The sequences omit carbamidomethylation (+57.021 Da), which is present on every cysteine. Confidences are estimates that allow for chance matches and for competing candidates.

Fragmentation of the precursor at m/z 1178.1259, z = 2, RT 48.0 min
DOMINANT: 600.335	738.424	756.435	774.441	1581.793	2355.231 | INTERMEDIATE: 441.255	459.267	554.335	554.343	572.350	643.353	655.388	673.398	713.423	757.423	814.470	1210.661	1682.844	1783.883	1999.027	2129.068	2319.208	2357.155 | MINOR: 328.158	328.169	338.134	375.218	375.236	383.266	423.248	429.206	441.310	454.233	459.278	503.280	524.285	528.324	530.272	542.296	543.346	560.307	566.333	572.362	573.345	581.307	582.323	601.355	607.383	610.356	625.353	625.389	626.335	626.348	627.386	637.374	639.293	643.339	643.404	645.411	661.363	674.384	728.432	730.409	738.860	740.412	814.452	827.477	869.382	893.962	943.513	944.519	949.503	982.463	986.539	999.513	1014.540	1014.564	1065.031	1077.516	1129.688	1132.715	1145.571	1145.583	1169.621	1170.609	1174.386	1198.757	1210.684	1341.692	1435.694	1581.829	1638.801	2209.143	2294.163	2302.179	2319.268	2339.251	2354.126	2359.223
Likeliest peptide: IIMTLTTPNCPVAETLPQEVK 99%
Theoretical neutral mass: 2354.2226 Da
Error: +6.2 ppm
Intensity explained: 64%
Cleavages seen: 15 of 20
Neutral mass: 2354.237 Da
Order taken from the database: P8-C10, P11-V12, E19-V20
Interpreted peaks: 375.218 = y3; 441.255 = b4-H2O; 454.233 = int PQEV; 459.267 = b4; 503.280 = y4; 554.335 = b5-H2O; 572.350 = b5; 582.323 = y5-H2O; 600.335 = y5; 639.293 = int PNCPVA; 655.388 = b6-H2O; 673.398 = b6; 713.423 = y6; 756.435 = b7-H2O; 774.441 = b7; 814.470 = y7; 943.513 = y8; 999.513 = y18²⁺; 1014.540 = y9; 1065.031 = y19²⁺; 1145.571 = b10; 1169.621 = prec-NH3²⁺; 1210.661 = y11; 1341.692 = b12; 1581.793 = y14; 1682.844 = y15; 1783.883 = y16; 2129.068 = y19; 2209.143 = b20; 2355.231 = prec

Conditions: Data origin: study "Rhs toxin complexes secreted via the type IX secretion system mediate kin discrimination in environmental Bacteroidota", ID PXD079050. Biological source: Chryseobacterium nematophagum. The sample: material: culture supernatant (secreted proteins); genotype: wild type; time: overnight culture; extract: TCA precipitation. Digestion protease: trypsin. Instrument of acquisition: timsTOF HT.